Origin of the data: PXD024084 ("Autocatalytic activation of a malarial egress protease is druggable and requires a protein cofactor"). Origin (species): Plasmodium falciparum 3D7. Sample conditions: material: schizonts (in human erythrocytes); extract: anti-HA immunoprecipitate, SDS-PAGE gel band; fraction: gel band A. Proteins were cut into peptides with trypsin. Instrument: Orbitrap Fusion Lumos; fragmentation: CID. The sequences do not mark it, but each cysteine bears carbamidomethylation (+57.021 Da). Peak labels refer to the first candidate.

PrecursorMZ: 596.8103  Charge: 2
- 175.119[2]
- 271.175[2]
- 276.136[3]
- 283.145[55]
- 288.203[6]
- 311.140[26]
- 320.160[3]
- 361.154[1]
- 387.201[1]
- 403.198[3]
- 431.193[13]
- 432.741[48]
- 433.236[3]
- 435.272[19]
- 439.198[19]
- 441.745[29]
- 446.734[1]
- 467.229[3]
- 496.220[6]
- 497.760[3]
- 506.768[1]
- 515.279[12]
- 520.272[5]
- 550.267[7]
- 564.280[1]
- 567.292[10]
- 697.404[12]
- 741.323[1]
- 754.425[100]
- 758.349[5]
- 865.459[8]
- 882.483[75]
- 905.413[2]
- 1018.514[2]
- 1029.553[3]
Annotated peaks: none
Top candidate: unknown